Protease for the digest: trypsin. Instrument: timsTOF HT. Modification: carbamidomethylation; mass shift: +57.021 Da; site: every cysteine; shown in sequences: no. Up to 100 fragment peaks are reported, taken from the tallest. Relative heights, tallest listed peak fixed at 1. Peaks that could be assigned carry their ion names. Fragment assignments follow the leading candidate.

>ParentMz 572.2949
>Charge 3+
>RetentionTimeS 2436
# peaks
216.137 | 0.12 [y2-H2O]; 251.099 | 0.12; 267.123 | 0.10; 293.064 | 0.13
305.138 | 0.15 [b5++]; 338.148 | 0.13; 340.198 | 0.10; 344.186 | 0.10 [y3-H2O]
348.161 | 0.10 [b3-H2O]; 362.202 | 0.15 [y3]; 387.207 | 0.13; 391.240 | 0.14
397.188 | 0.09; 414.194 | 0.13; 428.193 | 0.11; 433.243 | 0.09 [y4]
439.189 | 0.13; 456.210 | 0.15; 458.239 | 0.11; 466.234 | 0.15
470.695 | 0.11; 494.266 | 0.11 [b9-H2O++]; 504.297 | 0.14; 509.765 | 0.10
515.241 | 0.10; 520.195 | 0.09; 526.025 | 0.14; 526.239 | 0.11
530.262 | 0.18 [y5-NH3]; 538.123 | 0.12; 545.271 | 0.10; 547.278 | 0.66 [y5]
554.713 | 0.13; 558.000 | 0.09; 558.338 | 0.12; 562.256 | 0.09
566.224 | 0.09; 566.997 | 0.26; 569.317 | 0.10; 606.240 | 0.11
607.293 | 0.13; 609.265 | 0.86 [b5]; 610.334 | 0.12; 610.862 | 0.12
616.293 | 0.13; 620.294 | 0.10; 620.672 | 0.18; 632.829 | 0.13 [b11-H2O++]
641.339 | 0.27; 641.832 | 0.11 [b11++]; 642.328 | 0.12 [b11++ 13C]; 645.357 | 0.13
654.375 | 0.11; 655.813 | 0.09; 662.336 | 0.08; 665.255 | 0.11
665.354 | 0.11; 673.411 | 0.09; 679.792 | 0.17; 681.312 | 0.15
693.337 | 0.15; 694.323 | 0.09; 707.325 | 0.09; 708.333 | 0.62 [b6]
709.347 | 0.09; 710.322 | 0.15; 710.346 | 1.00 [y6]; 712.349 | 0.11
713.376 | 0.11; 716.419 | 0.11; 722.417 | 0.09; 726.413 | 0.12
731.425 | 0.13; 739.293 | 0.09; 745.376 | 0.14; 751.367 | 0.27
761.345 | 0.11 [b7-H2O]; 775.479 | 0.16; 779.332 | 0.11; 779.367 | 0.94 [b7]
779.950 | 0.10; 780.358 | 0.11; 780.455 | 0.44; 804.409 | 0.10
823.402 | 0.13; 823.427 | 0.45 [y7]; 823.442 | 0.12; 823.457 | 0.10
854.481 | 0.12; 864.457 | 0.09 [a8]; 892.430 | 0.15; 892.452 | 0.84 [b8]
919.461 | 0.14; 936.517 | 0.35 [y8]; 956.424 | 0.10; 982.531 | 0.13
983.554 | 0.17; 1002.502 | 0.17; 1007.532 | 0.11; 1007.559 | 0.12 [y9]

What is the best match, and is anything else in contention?
#1 DHIQDVALLYNAQSK	very high, 99%

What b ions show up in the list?
b5, b6, b7, b8 and b11.

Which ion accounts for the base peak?
What appears at m/z 710.346 is y6, namely the last 6 residues (YNAQSK), charge 1+.

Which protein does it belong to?
Uncharacterized protein (NEF87_001813, A0ABY6HQB3), residues 56 to 70.